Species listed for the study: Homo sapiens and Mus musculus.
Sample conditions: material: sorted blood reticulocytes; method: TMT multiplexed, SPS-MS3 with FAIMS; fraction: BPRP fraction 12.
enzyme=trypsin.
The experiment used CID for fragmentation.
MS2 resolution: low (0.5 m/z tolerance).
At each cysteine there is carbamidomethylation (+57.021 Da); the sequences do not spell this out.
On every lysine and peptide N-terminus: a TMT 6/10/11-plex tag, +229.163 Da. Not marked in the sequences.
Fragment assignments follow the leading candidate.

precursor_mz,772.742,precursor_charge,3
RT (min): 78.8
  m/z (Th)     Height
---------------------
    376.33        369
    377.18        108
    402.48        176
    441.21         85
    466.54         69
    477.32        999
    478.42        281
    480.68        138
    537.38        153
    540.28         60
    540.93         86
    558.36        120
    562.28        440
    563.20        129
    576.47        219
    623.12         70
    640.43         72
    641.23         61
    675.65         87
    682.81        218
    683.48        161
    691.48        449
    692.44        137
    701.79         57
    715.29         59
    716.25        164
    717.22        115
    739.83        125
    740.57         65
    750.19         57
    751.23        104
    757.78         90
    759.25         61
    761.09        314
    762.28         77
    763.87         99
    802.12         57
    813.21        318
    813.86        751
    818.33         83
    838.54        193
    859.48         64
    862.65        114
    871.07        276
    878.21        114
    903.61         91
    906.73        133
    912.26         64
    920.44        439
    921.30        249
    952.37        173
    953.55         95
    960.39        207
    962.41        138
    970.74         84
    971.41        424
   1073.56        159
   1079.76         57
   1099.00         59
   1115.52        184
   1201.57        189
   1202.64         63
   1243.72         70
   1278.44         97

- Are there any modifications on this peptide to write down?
  No.

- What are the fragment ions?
  376.33: y1 +K
477.32: y2 +T
576.47: y3 +V
691.48: y4 +D
838.54: y5 +F
952.37: y6 +N
1115.52: y7 +Y
1243.72: y8 +Q
878.21: y13++
562.28: b3 +TAC
716.25: b5 +PG
960.39: b7 +PF
1073.56: b8 +L
537.38: b8++
1201.57: b9 +Q
682.81: b10++ +Y
739.83: b11++ +N
813.86: b12++ +F
871.07: b13++ +D
920.44: b14++ +V
971.41: b15++ +T
558.36: y3-H2O or y7++
377.18: y1 M+1
478.42: y2 M+1
563.20: b3 M+1
692.44: y4 M+1
953.55: y6 M+1
1202.64: b9 M+1

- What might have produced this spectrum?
  TACPGPFLQYNFDVTK
Estimated probability: 0.99

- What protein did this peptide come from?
  Acetyl-coenzyme A synthetase, cytoplasmic (Acss2, Q9QXG4, Mus musculus), residues 73 to 88; it is shared, with other genes numbering 2.

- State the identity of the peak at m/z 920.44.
  The signal at m/z 920.44 corresponds to b14++, namely the first 14 residues (TACPGPFLQYNFDV), charge 2+.

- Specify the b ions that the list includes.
  b3, b5, b7, b8, b9, b10, b11, b12, b13, b14 and b15.